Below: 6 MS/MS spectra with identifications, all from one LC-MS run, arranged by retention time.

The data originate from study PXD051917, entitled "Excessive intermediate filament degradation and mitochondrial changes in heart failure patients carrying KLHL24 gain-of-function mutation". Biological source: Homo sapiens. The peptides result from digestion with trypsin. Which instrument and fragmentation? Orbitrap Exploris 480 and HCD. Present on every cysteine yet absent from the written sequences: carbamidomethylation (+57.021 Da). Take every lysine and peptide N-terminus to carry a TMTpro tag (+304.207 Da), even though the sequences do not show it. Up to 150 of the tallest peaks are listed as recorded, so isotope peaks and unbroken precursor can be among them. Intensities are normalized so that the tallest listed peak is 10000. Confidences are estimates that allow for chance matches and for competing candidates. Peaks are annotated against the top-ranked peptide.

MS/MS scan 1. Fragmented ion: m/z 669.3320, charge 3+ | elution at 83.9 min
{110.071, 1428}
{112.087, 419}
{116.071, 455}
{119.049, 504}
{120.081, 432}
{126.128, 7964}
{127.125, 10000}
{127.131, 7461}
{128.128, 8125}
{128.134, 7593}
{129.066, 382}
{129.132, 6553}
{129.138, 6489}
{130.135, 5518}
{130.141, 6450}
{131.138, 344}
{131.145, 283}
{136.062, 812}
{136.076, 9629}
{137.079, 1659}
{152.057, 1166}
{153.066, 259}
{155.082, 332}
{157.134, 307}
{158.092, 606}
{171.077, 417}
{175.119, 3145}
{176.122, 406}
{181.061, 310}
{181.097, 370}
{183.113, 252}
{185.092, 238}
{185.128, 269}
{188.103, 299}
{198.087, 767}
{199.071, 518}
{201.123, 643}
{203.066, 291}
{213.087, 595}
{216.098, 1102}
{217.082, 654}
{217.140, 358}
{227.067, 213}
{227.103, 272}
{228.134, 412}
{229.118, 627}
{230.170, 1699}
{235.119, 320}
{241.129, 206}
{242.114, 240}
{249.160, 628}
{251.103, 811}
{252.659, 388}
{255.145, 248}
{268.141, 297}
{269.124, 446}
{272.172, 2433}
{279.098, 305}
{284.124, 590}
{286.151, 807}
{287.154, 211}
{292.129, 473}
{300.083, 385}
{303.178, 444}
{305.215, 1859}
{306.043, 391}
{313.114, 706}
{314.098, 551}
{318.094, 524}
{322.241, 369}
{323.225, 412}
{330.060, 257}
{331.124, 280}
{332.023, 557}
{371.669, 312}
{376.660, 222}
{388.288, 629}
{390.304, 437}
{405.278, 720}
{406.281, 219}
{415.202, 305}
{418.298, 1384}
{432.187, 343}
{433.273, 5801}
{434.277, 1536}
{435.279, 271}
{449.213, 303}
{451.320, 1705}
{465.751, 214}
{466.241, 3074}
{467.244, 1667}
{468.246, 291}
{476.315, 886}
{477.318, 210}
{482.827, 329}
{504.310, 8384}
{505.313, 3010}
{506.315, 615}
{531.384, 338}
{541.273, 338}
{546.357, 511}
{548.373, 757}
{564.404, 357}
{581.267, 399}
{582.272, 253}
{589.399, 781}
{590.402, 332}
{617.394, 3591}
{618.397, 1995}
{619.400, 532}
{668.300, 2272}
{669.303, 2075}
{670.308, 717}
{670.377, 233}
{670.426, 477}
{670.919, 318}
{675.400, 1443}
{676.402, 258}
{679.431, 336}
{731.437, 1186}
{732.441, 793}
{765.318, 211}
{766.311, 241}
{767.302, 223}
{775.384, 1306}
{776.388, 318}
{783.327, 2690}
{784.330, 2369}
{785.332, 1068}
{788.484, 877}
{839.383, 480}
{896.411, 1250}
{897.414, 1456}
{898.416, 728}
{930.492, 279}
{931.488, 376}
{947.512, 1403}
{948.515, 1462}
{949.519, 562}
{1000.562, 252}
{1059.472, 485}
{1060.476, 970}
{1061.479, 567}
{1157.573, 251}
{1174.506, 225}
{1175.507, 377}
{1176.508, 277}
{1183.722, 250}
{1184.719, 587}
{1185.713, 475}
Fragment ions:
ion	m/z
y1 +R	175.12
y2 +Q	303.18
y3 +Y	466.24
y4 +D	581.27
y6 +DS	783.33
y7 +L	896.41
y8 +Y	1059.47
y9 +D	1174.51
b1 +Q	433.27
b2 +A	504.31
b3 +L	617.39
b4 +N	731.44
b6 +TD	947.51
y1-NH3	158.09
y2-NH3	286.15
y3-NH3	449.21
y6-H2O	765.32
b6-NH3	930.49
a1	405.28
a2	476.32
a3	589.40
int(AL-CO)	157.13
int(AL)	185.13
int(NT-CO)	188.10
int(NT-H2O)	198.09
int(TD-H2O)	199.07
int(LD-CO)	201.12
int(DS)	203.07
int(NT)	216.10
int(TD)	217.08
int(LN)	228.13
int(LD)	229.12
int(DY-CO)	251.10
int(DY)	279.10
int(YQ)	292.13
int(DSD-H2O)	300.08
int(NTD-H2O)	313.11
int(DSD)	318.09
int(NTD)	331.12
immonium R-NH3	112.09
immonium Y	136.08
tag ion	305.22
reporter	126.13
reporter	127.13
reporter	127.13
reporter	128.13
reporter	128.13
reporter	129.13
reporter	129.14
reporter	130.14
reporter	130.14
reporter	131.14
reporter	131.15
immonium Y 13C	137.08
y1 13C	176.12
y2-NH3 13C	287.15
a1 13C	406.28
b1 13C	434.28
b1 13C2	435.28
y3 13C	467.24
y3 13C2	468.25
a2 13C	477.32
b2 13C	505.31
b2 13C2	506.32
y4 13C	582.27
a3 13C	590.40
b3 13C	618.40
b3 13C2	619.40
b4 13C	732.44
y6 13C	784.33
y6 13C2	785.33
b6 13C	948.52
b6 13C2	949.52
Ranking:
#1 QALNTDYLDSDYQR | firm

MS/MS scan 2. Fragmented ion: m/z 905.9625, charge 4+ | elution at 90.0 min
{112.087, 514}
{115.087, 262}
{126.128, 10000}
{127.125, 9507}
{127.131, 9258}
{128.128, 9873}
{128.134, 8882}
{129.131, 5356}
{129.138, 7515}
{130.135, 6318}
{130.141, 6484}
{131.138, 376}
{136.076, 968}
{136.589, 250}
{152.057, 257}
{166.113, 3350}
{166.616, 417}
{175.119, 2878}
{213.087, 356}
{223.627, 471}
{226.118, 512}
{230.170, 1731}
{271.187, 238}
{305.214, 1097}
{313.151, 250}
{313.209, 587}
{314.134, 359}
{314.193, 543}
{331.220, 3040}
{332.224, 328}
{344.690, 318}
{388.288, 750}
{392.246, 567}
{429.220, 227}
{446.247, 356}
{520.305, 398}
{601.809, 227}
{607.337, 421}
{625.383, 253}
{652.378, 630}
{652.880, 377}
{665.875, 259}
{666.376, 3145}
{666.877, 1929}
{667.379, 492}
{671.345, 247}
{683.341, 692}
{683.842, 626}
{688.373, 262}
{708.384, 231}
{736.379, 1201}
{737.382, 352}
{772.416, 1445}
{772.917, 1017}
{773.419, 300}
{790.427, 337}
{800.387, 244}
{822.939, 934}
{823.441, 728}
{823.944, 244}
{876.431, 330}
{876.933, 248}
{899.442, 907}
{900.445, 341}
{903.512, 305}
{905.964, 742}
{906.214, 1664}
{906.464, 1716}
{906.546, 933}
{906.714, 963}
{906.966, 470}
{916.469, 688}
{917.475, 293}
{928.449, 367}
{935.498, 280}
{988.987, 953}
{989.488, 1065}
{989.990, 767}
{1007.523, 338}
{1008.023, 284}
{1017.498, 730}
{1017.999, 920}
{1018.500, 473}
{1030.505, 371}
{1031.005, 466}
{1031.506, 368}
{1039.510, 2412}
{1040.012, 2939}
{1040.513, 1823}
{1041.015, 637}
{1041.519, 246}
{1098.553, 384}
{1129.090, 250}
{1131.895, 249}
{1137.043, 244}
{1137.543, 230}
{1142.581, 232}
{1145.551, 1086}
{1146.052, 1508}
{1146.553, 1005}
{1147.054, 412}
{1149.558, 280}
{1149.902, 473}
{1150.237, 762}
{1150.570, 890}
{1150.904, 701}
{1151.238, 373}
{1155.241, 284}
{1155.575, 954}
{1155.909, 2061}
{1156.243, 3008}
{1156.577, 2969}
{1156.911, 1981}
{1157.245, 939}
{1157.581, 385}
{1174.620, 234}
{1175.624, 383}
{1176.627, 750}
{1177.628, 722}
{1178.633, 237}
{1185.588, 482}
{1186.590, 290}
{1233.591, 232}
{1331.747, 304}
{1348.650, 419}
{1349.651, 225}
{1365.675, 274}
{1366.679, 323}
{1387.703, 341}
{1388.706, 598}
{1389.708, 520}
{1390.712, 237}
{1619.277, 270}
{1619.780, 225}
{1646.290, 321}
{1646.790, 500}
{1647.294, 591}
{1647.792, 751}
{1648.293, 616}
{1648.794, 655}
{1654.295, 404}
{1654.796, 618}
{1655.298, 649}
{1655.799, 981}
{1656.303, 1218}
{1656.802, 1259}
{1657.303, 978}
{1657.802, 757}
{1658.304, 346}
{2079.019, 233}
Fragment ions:
ion	m/z
y1 +R	175.12
y2 +R	331.22
y2++	166.11
y3 +D	446.25
y3++	223.63
y5 +LE	688.37
y5++	344.69
y10++	601.81
y11 +Y	1365.68
y11++	683.34
y15++	876.43
y17++ +PQ	988.99
y18++ +T	1039.51
y20++ +PD	1145.55
b1 +S	392.25
b2 +Q	520.31
b3 +S	607.34
b4 +E	736.38
b5 +Y	899.44
b6 +K	1331.75
b6++	666.38
b8++ +PD	772.42
b9++ +T	822.94
b11++ +PQ	935.50
b13++ +SG	1007.52
y2-H2O	313.21
y2-NH3	314.19
y3-NH3	429.22
y5-NH3	671.35
y6-NH3	800.39
y7-NH3	928.45
y9-NH3	1098.55
y10-NH3	1185.59
y11-NH3	1348.65
y18-H2O++	1030.51
a4	708.38
p++++	905.96
int(PD)	213.09
int(PQ)	226.12
int(PQS)	313.15
int(PDT)	314.13
immonium R-NH3	112.09
immonium Y	136.08
tag ion	305.21
reporter	126.13
reporter	127.13
reporter	127.13
reporter	128.13
reporter	128.13
reporter	129.13
reporter	129.14
reporter	130.14
reporter	130.14
reporter	131.14
y2++ 13C	166.62
y2 13C	332.22
b6++ 13C	666.88
b6++ 13C2	667.38
y11++ 13C	683.84
b4 13C	737.38
b8++ 13C	772.92
b8++ 13C2	773.42
b9++ 13C	823.44
b9++ 13C2	823.94
y15++ 13C	876.93
b5 13C	900.45
p++++ 13C	906.21
p++++ 13C2	906.46
p++++ 13C3	906.71
y17++ 13C	989.49
y17++ 13C2	989.99
b13++ 13C	1008.02
y18-H2O++ 13C	1031.01
y18-H2O++ 13C2	1031.51
y18++ 13C	1040.01
y18++ 13C2	1040.51
y18++ 13C3	1041.02
y20++ 13C	1146.05
y20++ 13C2	1146.55
y20++ 13C3	1147.05
y10-NH3 13C	1186.59
y11-NH3 13C	1349.65
y11 13C	1366.68
Ranking:
#1 SQSEYKPDTPQSGLEYSGIQELEDRR | firm

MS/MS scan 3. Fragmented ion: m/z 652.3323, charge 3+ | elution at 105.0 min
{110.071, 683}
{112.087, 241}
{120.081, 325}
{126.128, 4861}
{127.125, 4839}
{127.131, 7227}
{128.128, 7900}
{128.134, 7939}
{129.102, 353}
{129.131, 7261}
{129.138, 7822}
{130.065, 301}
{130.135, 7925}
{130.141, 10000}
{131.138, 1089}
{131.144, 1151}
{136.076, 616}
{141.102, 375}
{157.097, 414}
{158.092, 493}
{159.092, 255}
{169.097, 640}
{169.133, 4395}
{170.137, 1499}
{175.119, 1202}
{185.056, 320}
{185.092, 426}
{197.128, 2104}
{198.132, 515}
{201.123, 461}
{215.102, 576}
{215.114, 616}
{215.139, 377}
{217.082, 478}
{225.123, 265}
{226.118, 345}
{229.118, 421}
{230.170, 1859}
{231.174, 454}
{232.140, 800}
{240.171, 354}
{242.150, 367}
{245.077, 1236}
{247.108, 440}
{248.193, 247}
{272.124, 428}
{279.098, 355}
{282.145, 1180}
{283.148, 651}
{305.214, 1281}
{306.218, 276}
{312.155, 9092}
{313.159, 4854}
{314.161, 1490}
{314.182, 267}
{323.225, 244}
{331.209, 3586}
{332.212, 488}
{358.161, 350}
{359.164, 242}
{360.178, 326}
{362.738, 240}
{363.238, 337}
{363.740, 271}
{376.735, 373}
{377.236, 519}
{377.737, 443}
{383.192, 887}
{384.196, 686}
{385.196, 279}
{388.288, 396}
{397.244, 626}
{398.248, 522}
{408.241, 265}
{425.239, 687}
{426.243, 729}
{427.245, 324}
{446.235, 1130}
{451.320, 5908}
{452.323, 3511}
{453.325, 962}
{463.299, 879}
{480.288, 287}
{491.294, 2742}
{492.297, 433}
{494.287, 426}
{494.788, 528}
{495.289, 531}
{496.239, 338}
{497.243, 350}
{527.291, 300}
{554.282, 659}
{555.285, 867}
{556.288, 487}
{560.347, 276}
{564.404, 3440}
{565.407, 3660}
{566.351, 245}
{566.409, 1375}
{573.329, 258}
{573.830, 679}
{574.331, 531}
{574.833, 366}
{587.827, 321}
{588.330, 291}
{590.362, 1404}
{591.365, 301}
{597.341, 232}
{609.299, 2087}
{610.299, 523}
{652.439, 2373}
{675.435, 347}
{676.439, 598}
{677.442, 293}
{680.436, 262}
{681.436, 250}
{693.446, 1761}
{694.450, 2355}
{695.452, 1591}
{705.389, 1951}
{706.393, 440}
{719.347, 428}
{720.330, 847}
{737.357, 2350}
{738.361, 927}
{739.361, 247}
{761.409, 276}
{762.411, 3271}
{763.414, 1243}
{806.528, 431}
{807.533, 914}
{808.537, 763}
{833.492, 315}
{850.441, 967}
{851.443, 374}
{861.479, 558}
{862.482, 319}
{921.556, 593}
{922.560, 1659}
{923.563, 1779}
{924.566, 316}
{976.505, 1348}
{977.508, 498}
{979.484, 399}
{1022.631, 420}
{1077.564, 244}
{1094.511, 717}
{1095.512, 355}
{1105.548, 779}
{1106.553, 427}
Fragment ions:
ion	m/z
y1 +R	175.12
y2 +G	232.14
y3 +V	331.21
y4 +D	446.24
y5 +Y	609.30
y6 +Q	737.36
y7 +I	850.44
y8 +E	979.48
y9 +D	1094.51
b1 +W	491.29
b2 +V	590.36
b3 +D	705.39
b4 +G	762.41
b5 +V	861.48
b6 +D	976.51
b7 +E	1105.55
y1-NH3	158.09
y2-NH3	215.11
y3-NH3	314.18
y6-H2O	719.35
y6-NH3	720.33
y6-H2O++	360.18
a1	463.30
int(VDG)	272.12
int(DEI)	358.16
immonium R-NH3	112.09
immonium Y	136.08
immonium W	159.09
tag ion	305.21
reporter	126.13
reporter	127.13
reporter	127.13
reporter	128.13
reporter	128.13
reporter	129.13
reporter	129.14
reporter	130.14
reporter	130.14
reporter	131.14
reporter	131.14
tag ion 13C	306.22
y3 13C	332.21
b1 13C	492.30
b2 13C	591.37
y5 13C	610.30
b3 13C	706.39
y6 13C	738.36
y6 13C2	739.36
b4 13C	763.41
y7 13C	851.44
b5 13C	862.48
b6 13C	977.51
y9 13C	1095.51
b7 13C	1106.55
Ranking:
#1 WVDGVDEIQYDVGR | firm

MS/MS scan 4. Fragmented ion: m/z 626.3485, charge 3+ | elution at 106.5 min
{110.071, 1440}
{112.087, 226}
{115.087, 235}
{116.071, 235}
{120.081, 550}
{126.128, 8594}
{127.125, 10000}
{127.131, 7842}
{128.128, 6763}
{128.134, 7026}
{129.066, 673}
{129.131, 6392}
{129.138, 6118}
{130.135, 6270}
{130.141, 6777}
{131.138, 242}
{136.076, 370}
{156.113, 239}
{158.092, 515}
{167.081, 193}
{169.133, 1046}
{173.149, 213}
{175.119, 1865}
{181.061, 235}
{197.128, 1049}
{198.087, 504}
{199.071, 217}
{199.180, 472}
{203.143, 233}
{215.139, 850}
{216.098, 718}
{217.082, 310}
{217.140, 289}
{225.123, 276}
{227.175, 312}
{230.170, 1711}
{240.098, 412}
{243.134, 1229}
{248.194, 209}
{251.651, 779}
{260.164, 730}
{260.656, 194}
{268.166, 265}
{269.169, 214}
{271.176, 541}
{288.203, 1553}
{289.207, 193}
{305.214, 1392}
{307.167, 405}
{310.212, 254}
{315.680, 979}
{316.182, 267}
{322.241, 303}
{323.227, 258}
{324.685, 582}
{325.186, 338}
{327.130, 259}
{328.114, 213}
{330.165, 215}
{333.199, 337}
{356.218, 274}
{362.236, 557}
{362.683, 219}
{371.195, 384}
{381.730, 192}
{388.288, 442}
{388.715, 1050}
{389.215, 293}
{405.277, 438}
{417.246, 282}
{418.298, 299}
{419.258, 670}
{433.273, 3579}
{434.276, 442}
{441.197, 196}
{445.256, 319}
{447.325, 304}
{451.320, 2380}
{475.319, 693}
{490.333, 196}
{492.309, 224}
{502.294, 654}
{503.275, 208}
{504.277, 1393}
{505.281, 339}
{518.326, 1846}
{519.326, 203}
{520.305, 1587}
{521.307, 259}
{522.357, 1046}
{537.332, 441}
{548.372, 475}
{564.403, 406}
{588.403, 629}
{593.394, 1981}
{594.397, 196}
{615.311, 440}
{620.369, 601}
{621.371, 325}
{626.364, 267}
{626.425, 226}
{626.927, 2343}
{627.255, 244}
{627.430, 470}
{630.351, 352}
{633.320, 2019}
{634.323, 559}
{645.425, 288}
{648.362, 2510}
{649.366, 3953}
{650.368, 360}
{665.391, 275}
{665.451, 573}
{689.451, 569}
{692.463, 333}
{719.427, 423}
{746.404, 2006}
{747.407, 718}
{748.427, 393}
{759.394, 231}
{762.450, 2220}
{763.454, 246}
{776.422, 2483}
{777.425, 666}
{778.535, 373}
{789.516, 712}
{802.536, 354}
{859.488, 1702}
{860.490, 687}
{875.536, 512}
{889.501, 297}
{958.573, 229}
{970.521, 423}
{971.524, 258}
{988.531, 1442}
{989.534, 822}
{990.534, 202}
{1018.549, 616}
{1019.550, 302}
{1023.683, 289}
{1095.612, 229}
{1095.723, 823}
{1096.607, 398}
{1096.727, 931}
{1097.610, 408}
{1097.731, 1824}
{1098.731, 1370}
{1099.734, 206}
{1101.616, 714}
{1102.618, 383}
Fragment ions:
ion	m/z
y1 +R	175.12
y2 +L	288.20
y3 +E	417.25
y4 +S	504.28
y5 +E	633.32
y6 +L	746.40
y7 +L	859.49
y8 +E	988.53
y9 +L	1101.62
b1 +Q	433.27
b2 +S	520.31
b3 +Q	648.36
b4 +Q	776.42
b5 +L	889.50
b6 +E	1018.55
y1-NH3	158.09
y2-NH3	271.18
y5-H2O	615.31
y8-H2O	970.52
b2-H2O	502.29
b2-NH3	503.28
b3-H2O	630.35
b4-NH3	759.39
a1	405.28
a2	492.31
a3	620.37
a4	748.43
int(LES)	330.17
int(LEL)	356.22
int(QLE)	371.20
immonium R-NH3	112.09
tag ion	305.21
reporter	126.13
reporter	127.13
reporter	127.13
reporter	128.13
reporter	128.13
reporter	129.13
reporter	129.14
reporter	130.14
reporter	130.14
reporter	131.14
y2 13C	289.21
b1 13C	434.28
y4 13C	505.28
b2 13C	521.31
a3 13C	621.37
y5 13C	634.32
y6 13C	747.41
b4 13C	777.43
y7 13C	860.49
y8-H2O 13C	971.52
y8 13C	989.53
y8 13C2	990.53
b6 13C	1019.55
y9 13C	1102.62
Ranking:
#1 QSQQLELLESELR | firm
Probably mixed in: NVMILTNPVAAK (3+), giving y1 451.32, b2 518.33, y2 522.36, y3 593.39, b3 649.37, y4 692.46, b4 762.45, y5 789.52, b5 875.54

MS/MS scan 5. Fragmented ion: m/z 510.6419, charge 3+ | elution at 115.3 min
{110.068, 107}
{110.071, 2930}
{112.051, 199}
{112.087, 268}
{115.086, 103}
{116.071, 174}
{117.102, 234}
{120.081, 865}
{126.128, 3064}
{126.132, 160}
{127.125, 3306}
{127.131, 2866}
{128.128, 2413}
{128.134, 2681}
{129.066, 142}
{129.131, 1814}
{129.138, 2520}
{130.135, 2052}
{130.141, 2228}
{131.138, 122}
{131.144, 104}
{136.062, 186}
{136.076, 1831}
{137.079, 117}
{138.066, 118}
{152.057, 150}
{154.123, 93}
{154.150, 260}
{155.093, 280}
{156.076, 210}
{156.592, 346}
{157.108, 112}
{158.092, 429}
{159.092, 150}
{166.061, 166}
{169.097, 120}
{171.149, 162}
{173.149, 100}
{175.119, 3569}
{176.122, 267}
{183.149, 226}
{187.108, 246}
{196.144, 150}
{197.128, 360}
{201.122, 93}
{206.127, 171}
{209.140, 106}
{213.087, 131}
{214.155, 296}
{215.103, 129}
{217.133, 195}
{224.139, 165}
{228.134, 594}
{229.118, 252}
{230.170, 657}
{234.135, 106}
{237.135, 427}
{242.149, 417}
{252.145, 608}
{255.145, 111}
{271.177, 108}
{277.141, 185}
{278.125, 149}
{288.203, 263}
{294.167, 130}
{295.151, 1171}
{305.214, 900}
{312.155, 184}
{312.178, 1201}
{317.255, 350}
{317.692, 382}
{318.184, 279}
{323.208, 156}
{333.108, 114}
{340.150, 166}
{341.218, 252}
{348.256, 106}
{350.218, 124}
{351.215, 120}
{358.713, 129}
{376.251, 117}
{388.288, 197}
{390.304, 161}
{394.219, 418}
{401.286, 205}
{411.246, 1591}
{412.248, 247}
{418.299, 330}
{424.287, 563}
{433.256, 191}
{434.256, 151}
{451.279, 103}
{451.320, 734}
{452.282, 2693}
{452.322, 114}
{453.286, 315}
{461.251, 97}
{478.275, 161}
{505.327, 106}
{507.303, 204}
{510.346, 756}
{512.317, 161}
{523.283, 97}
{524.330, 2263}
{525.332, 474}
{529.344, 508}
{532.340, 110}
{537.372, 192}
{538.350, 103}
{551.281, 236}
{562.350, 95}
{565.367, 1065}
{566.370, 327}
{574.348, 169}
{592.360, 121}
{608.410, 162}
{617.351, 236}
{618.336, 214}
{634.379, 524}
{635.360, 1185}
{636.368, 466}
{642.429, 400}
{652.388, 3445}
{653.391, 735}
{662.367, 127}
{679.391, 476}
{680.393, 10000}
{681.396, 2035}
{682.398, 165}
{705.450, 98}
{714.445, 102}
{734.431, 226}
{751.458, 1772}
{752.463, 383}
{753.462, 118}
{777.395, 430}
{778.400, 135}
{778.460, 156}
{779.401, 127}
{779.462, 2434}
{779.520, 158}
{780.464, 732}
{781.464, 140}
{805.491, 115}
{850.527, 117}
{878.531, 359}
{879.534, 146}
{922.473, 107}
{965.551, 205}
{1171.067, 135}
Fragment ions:
ion	m/z
y1 +R	175.12
y2 +H	312.18
y2++	156.59
y3 +V	411.25
y3++	206.13
y4 +L	524.33
y5 +Q	652.39
y6 +V	751.46
y7 +V	850.53
y8 +D	965.55
b1 +F	452.28
b2 +L	565.37
b3 +D	680.39
b4 +V	779.46
b5 +V	878.53
y1-H2O	157.11
y1-NH3	158.09
y2-H2O	294.17
y2-NH3	295.15
y3-NH3	394.22
y4-NH3	507.30
y5-NH3	635.36
y5-NH3++	318.18
y6-NH3	734.43
a1	424.29
a2	537.37
int(DV-CO)	187.11
int(LD-CO)	201.12
int(VH-CO)	209.14
int(QL-CO)	214.16
int(DV)	215.10
int(VQ)	228.13
int(LD)	229.12
int(VH)	237.14
int(QL)	242.15
int(VQL)	341.22
int(LVH)	350.22
int(QLVH)	478.28
immonium H	110.07
immonium R-NH3	112.09
immonium F	120.08
tag ion	305.21
reporter	126.13
reporter	126.13
reporter	127.13
reporter	127.13
reporter	128.13
reporter	128.13
reporter	129.13
reporter	129.14
reporter	130.14
reporter	130.14
reporter	131.14
reporter	131.14
y1 13C	176.12
y3 13C	412.25
b1 13C	453.29
y4 13C	525.33
b2 13C	566.37
y5-NH3 13C	636.37
y5 13C	653.39
b3 13C	681.40
b3 13C2	682.40
y6 13C	752.46
y6 13C2	753.46
b4 13C	780.46
b4 13C2	781.46
b5 13C	879.53
Ranking:
#1 FLDVVQLVHR | firm

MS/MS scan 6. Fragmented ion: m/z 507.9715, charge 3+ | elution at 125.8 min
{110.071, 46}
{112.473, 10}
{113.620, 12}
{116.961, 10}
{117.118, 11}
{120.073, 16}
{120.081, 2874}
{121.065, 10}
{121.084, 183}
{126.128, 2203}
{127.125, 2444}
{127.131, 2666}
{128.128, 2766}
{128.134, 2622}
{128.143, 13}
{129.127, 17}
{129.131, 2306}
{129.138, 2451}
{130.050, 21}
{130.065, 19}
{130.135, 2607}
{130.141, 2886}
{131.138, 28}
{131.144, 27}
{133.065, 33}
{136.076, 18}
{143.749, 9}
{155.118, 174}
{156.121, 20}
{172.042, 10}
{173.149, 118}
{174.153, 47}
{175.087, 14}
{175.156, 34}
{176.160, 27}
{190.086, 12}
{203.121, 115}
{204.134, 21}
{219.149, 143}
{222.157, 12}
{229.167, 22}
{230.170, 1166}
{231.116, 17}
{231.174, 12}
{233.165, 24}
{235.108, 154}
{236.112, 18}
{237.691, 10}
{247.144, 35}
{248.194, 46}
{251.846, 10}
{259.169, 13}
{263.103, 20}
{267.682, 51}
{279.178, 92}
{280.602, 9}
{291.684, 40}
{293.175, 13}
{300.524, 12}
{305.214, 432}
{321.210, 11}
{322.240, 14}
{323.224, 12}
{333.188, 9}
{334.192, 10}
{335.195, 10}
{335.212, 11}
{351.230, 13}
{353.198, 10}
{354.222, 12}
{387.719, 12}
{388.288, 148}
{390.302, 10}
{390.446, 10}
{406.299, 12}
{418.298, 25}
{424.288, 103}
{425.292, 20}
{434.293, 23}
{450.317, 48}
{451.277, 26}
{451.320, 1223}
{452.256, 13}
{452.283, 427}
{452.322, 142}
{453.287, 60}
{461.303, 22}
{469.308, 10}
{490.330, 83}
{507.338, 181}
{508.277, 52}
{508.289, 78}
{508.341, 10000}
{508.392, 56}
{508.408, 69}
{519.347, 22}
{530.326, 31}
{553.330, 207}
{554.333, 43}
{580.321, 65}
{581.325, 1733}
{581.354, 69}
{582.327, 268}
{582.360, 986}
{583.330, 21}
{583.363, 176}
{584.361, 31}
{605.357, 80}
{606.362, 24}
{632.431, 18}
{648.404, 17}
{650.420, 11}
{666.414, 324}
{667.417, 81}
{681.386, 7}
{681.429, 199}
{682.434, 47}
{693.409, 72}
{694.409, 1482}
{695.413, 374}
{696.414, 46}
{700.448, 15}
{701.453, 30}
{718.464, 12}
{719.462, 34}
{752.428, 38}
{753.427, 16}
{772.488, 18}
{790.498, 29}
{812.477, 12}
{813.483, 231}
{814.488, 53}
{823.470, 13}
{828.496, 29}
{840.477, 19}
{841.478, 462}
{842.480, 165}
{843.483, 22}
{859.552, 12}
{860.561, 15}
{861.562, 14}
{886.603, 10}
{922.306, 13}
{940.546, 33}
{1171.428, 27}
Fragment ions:
ion	m/z
y1 +K	451.32
y2 +M	582.36
y2++	291.68
y3 +V	681.43
y4 +F	828.50
b1 +F	452.28
b2 +E	581.33
b3 +L	694.41
b4 +F	841.48
b5 +V	940.55
y1-NH3	434.29
b4-H2O	823.47
a1	424.29
a2	553.33
a3	666.41
a4	813.48
int(VM-CO)	203.12
int(FV-CO)	219.15
int(VM)	231.12
int(FV)	247.14
immonium F	120.08
tag ion	305.21
reporter	126.13
reporter	127.13
reporter	127.13
reporter	128.13
reporter	128.13
reporter	128.14
reporter	129.13
reporter	129.13
reporter	129.14
reporter	130.14
reporter	130.14
reporter	131.14
reporter	131.14
immonium F 13C	121.08
a1 13C	425.29
y1 13C	452.32
b1 13C	453.29
a2 13C	554.33
b2 13C	582.33
b2 13C2	583.33
y2 13C	583.36
y2 13C2	584.36
a3 13C	667.42
y3 13C	682.43
b3 13C	695.41
b3 13C2	696.41
a4 13C	814.49
b4 13C	842.48
b4 13C2	843.48
Ranking:
#1 FELFVMK | firm